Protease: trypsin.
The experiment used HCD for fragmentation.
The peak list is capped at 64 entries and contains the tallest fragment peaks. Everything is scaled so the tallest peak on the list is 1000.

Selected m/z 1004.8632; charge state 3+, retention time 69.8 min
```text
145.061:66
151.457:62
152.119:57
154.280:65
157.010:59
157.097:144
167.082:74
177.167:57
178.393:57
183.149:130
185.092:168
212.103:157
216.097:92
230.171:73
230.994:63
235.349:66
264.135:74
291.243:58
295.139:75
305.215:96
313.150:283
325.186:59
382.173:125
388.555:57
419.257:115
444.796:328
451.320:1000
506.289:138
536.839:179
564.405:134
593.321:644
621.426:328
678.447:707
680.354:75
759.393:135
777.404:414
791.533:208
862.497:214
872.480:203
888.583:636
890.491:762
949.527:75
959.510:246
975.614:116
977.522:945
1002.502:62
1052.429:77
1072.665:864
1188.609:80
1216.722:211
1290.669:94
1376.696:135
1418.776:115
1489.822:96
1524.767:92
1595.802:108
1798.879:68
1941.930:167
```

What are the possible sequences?
[TMTpro]-NSSPSISPNTSFASDGSPSPLGGIK[TMTpro] - 99%

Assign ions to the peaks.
{"internal-GS": 145.06, "internal-SP-CO": 157.10, "internal-SP-H2O": 167.08, "internal-SP": 185.09, "internal-PN": 212.10, "internal-NT": 216.10, "internal-PNT-H2O": 295.14, "cleaved tag": 305.22, "internal-PNT": 313.15, "internal-PLGG": 325.19, "b1": 419.26, "y6++": 444.80, "y1": 451.32, "b2": 506.29, "y8++": 536.84, "y2": 564.41, "b3": 593.32, "y3": 621.43, "y4": 678.45, "b5-H2O": 759.39, "b5": 777.40, "y5": 791.53, "a6": 862.50, "b6-H2O": 872.48, "y6": 888.58, "b6": 890.49, "a7": 949.53, "b7-H2O": 959.51, "y7": 975.61, "b7": 977.52, "y8": 1072.67, "b9": 1188.61, "y10": 1216.72, "b11": 1376.70, "y12": 1418.78, "y13": 1489.82}

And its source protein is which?
5'-3' exoribonuclease 2 (Xrn2, Q9DBR1), residues 469 to 493.

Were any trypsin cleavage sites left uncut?
No.

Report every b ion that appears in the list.
b1, b2, b3, b5, b6, b7, b9 and b11.

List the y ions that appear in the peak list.
y1, y2, y3, y4, y5, y6, y7, y8, y10, y12 and y13.